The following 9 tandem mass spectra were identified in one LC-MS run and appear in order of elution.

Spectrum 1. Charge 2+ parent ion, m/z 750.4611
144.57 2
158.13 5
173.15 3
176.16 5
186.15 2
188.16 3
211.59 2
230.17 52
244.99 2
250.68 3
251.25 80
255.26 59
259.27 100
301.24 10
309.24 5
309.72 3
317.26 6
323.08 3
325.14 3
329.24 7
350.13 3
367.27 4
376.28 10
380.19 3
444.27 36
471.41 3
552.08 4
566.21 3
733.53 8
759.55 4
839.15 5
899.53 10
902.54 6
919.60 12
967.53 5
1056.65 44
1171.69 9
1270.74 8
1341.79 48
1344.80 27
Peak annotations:
  230.17 cleaved tag
  301.24 a1
  329.24 b1
  376.28 y1
  444.27 b2
  733.53 y2
  919.60 y4
  1056.65 y5
  1171.69 y6
ID: (+229.16)-VDHGEK(+229.16)K(+229.16)
Estimated probability: 98%
Intensity explained: 31%; Bond coverage: 5 of 6; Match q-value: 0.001

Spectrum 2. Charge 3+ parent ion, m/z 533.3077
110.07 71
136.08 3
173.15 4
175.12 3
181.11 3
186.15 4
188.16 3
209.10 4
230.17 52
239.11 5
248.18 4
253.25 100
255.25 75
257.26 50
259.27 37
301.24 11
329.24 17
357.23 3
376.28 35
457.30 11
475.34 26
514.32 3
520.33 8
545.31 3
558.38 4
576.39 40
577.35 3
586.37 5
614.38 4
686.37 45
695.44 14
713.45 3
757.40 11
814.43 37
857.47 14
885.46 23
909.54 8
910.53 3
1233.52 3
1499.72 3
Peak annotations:
  110.07 immonium H
  181.11 internal-AH-CO
  209.10 internal-AH
  230.17 cleaved tag
  239.11 internal-HT
  301.24 a1
  329.24 b1
  357.23 y4²⁺
  376.28 y1
  457.30 b2
  475.34 y2
  514.32 b3
  558.38 y3-H2O
  576.39 y3
  686.37 b5
  695.44 y4-H2O
  713.45 y4
  757.40 b6
  814.43 b7
  857.47 a8
  885.46 b8
ID: (+229.16)-VQGGDAGAHTVK(+229.16)
Estimated probability: 99%
Intensity explained: 57%; Bond coverage: 10 of 11; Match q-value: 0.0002

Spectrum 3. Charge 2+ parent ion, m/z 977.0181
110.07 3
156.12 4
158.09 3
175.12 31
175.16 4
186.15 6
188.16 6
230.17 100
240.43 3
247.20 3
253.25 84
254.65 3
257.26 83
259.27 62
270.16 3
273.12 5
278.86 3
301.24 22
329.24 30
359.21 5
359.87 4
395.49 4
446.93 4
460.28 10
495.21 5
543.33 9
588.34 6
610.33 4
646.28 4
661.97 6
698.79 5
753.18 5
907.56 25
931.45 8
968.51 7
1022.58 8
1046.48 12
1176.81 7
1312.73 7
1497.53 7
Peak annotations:
  158.09 y1-NH3
  175.12 y1
  230.17 cleaved tag
  273.12 y2-NH3
  301.24 a1
  329.24 b1
  460.28 b2
  588.34 b3
  907.56 y5
  931.45 b6
  1022.58 y6
  1046.48 b7
ID: (+229.16)-VMQNNDDK(+229.16)FLDR
Estimated probability: 99%
Intensity explained: 43%; Bond coverage: 6 of 11; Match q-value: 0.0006

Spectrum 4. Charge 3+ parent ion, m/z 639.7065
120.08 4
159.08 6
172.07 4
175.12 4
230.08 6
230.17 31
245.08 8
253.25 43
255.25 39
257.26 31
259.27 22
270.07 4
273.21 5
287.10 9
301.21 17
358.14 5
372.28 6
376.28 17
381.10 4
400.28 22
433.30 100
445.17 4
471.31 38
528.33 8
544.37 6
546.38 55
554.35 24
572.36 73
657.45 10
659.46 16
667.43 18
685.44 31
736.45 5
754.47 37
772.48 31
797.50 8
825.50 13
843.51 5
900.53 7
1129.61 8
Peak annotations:
  159.08 internal-SA
  172.07 internal-GN
  230.08 internal-ND
  230.17 cleaved tag
  245.08 internal-DE
  273.21 a1
  287.10 internal-GND
  301.21 b1
  358.14 internal-AGND
  372.28 a2
  376.28 y1
  400.28 b2
  433.30 y2
  471.31 b3
  544.37 a4
  546.38 y3
  554.35 b4-H2O
  572.36 b4
  657.45 a5
  659.46 y4
  667.43 b5-H2O
  685.44 b5
  754.47 b6-H2O
  772.48 b6
  825.50 b7-H2O
  843.51 b7
  900.53 b8
  1129.61 b10
ID: (+229.16)-AVATISAGNDELIGK(+229.16)
Estimated probability: 99%
Intensity explained: 78%; Bond coverage: 13 of 14; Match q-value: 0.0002

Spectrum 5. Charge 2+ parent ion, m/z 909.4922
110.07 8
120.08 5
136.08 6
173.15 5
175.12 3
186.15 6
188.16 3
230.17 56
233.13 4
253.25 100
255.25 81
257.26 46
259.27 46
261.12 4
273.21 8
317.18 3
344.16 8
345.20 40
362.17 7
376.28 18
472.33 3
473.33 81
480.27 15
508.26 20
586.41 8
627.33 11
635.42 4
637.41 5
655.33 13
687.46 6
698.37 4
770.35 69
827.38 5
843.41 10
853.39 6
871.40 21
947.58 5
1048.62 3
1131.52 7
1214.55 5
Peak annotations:
  120.08 immonium F
  136.08 immonium Y
  230.17 cleaved tag
  233.13 internal-PY-CO
  261.12 internal-PY
  344.16 internal-TPY-H2O
  345.20 b1
  362.17 internal-TPY
  376.28 y1
  473.33 y2
  480.27 a2
  508.26 b2
  586.41 y3
  627.33 a3
  655.33 b3
  687.46 y4
  770.35 b4
  843.41 a5
  853.39 b5-H2O
  871.40 b5
  947.58 y6
  1048.62 y7
  1131.52 b7
  1214.55 b8-H2O
ID: (+229.16)-DYFDTPYTLPK(+229.16)
Estimated probability: 99%
Intensity explained: 57%; Bond coverage: 9 of 10; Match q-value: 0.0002

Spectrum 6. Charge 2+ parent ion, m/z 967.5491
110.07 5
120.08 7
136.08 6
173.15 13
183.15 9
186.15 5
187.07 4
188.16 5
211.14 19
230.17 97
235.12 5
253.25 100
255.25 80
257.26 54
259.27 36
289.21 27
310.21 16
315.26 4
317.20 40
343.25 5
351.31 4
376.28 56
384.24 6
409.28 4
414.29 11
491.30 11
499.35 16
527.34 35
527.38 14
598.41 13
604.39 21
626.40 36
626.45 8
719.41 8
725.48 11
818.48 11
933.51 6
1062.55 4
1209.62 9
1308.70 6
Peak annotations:
  120.08 immonium F
  230.17 cleaved tag
  289.21 a1
  310.21 internal-PLV
  317.20 b1
  376.28 y1
  409.28 internal-PLVV
  491.30 y2
  499.35 a3
  527.34 b3
  598.41 a4
  604.39 y3
  626.40 b4
  719.41 y4
  725.48 b5
  818.48 y5
  933.51 y6
  1062.55 y7
  1209.62 y8
  1308.70 y9
ID: (+229.16)-SPLVVFEDVDLDK(+229.16)
Estimated probability: 95%
Intensity explained: 52%; Bond coverage: 11 of 12; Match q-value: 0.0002

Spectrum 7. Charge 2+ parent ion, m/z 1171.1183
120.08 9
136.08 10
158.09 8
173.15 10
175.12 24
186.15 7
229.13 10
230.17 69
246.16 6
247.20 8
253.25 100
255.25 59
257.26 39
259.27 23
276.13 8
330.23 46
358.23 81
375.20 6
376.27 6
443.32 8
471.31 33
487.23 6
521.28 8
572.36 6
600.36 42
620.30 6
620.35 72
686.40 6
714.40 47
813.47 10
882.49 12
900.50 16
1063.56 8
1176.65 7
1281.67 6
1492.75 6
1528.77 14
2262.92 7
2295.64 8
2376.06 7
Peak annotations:
  120.08 immonium F
  136.08 immonium Y
  158.09 y1-NH3
  175.12 y1
  229.13 y2-NH3
  230.17 cleaved tag
  246.16 y2
  276.13 internal-FQ
  330.23 a1
  358.23 b1
  375.20 internal-VFQ
  443.32 a2
  471.31 b2
  521.28 y4
  572.36 a3
  600.36 b3
  620.35 y5
  686.40 a4
  714.40 b4
  813.47 b5
  882.49 b6-H2O
  900.50 b6
  1063.56 b7
  1176.65 b8
  1528.77 y13
ID: (+229.16)-QLENVSYLTSELDVFQAR
Estimated probability: 99%
Intensity explained: 66%; Bond coverage: 12 of 17; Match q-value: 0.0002

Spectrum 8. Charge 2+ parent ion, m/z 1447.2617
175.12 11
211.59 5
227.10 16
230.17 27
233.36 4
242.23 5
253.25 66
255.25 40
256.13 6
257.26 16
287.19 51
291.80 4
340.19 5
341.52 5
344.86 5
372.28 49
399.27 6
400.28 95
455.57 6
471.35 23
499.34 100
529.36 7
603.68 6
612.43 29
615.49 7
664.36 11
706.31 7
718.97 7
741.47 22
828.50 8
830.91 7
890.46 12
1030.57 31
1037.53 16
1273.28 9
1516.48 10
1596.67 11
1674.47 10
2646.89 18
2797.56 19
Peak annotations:
  175.12 y1
  227.10 internal-PE
  230.17 cleaved tag
  287.19 b1
  340.19 internal-PEL
  372.28 a2
  400.28 b2
  471.35 a3
  499.34 b3
  612.43 b4
  664.36 y6
  741.47 b5
  828.50 b6
  890.46 y8
  1030.57 b8
  1037.53 y9
ID: (+229.16)-GIVIESSDLSEGVVLEFPELTSSTR
Estimated probability: 90%
Intensity explained: 64%; Bond coverage: 11 of 24; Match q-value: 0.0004

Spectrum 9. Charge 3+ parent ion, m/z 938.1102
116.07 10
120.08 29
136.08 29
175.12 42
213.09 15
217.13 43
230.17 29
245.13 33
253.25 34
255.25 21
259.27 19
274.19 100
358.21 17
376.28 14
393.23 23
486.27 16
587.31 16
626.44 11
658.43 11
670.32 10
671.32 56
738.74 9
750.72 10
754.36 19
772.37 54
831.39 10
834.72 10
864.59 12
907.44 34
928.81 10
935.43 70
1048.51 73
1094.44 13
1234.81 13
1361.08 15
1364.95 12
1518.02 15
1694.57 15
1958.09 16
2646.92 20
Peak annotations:
  120.08 immonium F
  136.08 immonium Y
  175.12 y1
  213.09 internal-PD
  217.13 internal-PF-CO
  230.17 cleaved tag
  245.13 internal-PF
  274.19 y2
  358.21 internal-LPF
  393.23 b1
  486.27 y4
  587.31 y5
  671.32 b3
  754.36 b4-H2O
  772.37 b4
  831.39 y7
  907.44 a5
  935.43 b5
  1048.51 b6
ID: [+229.1629]-YYDTYLPFLLEAC[+45.9877]NDETPDVR
Estimated probability: 90%

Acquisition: organism=Lathyrus oleraceus subsp. oleraceus. Sample details: material: seed protein isolate. Proteolytic enzyme: trypsin. Acquired on Q Exactive.